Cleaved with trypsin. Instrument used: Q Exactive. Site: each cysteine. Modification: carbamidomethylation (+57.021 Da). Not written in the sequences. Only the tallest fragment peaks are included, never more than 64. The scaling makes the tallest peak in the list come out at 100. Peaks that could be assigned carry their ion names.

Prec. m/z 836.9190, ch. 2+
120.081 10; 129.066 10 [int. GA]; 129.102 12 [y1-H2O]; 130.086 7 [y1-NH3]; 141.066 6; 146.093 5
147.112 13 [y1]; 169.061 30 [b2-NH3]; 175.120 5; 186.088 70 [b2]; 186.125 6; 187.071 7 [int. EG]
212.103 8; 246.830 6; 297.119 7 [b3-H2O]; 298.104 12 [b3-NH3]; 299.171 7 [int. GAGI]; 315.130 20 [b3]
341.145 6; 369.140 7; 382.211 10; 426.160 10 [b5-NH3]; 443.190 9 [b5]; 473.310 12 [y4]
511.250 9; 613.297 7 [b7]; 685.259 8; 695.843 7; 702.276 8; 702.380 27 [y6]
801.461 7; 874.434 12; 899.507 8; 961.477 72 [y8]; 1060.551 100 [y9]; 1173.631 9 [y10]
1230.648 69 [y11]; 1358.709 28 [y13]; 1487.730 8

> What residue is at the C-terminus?
Lysine, i.e. K.

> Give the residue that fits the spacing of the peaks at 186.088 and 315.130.
That is a gap of 129.042, so it matches glutamate (E) (residue mass 129.043).

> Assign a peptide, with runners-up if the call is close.
1. GQEGAGIVCVNDNVLK (confident, 99%)

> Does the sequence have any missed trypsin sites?
No site was missed.

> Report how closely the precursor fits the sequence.
Against the calculated m/z of 836.9198, the error is -0.9 ppm.

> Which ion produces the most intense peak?
At m/z 1060.551: y9, corresponding to the last 9 residues (VCVNDNVLK), charge 1+.